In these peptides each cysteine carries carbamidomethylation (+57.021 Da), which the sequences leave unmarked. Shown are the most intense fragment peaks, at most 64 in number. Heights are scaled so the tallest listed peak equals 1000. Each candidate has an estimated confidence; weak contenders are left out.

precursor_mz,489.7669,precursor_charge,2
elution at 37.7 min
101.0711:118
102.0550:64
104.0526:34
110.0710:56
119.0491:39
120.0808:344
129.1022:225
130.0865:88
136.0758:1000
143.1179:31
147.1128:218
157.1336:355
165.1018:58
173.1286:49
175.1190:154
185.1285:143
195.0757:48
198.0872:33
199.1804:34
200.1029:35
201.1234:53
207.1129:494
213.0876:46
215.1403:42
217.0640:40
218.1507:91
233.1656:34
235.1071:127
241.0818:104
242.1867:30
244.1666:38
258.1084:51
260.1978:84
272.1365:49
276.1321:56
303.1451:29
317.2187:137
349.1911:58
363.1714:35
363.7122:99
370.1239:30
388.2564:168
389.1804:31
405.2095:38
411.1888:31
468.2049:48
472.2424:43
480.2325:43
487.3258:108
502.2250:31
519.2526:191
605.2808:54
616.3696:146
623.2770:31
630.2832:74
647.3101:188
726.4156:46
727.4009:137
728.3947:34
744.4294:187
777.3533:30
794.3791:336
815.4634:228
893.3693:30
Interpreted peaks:
ion	m/z
imm. Y	136.0758
a2	207.1129
y8	815.4634
y1-H2O	129.1022
y1	147.1128
y7	744.4294
y4	388.2564
y6	616.3696
y7-NH3	727.4009
y3	317.2187
b2	235.1071
imm. Q	101.0711
y5	487.3258
y7-H2O^2	363.7122
y1-NH3	130.0865
y2	260.1978
imm. E	102.0550
internal QE	258.1084
y7-H2O	726.4156
y5^2	244.1666
b3	363.1714
internal AQ	200.1029
y2-H2O	242.1867
Match: YAQEVAGLK
Est. probability: 0.99
Modified residues: none
Matched intensity: 54%
Backbone bonds with an ion: 8 of 8
Taxon: Homo sapiens
Measured neutral mass: 977.519 Da

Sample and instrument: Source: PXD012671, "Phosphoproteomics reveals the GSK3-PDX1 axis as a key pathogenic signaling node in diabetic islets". The study's record names Homo sapiens and Mus musculus. Conditions of this sample: material: pancreatic islets. Proteolytic enzyme: trypsin. The measurements used Q Exactive as the mass spectrometer and HCD for fragmentation.